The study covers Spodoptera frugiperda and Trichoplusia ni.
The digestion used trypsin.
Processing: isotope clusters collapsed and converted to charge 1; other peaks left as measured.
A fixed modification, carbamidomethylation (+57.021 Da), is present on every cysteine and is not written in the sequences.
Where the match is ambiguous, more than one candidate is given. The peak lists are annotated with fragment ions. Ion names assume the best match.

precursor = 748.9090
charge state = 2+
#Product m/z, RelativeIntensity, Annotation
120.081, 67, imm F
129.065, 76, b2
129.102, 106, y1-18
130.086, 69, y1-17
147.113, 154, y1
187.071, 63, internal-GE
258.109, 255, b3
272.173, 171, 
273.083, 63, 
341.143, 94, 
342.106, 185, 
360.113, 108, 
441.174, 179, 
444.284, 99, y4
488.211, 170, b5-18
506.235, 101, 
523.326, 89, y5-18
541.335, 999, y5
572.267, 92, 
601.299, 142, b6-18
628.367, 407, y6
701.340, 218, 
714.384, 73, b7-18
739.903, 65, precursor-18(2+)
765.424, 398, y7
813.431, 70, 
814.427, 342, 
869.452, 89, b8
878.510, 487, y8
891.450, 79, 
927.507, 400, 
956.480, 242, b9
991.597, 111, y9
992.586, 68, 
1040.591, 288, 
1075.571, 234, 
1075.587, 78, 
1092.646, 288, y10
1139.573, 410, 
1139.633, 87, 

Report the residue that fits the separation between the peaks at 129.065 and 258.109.
Difference 129.044, in line with glutamate (E) (residue mass 129.043).

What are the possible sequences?
AGEFTILHSPPSLK
Confidence: near certain, 99%